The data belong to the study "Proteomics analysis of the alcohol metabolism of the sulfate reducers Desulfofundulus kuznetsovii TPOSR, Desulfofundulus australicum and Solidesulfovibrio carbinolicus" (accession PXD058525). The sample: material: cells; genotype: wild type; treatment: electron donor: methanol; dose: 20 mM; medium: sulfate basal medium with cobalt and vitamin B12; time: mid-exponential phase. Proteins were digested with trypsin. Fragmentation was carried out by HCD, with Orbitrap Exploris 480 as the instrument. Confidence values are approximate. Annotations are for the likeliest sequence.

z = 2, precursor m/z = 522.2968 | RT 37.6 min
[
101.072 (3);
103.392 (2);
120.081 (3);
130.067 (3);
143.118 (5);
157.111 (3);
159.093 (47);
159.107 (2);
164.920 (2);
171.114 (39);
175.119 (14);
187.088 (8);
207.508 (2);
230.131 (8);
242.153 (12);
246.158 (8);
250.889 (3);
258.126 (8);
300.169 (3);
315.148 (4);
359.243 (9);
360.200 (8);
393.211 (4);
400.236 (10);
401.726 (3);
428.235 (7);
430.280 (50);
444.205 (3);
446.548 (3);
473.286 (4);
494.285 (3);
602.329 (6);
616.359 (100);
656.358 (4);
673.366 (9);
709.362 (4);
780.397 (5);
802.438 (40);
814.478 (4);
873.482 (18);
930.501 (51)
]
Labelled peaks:
143.118 a(2)
157.111 y(1)-H2O
159.093 imm(W)
171.114 b(2)
175.119 y(1)
230.131 AW-CO internal
242.153 b(3)
246.158 y(2)
258.126 AW internal
300.169 y(5)-NH3++
315.148 GAW internal
359.243 y(3)
393.211 y(6)-NH3++
400.236 a(4)
401.726 y(6)++
428.235 b(4)
430.280 y(4)
444.205 AWW internal
616.359 y(5)
802.438 y(6)
873.482 y(7)
930.501 y(8)
Proposed sequence: LGAWWAIAR
Match confidence: 0.99
Chemical formula: C51H74N14O10
Precursor mass error: +7.5 ppm
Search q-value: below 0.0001
From protein: HEAT repeat domain-containing protein (C3Y92_02870, A0A4P6HGZ0)
Location: 138-146
Observed mass: 1042.579 Da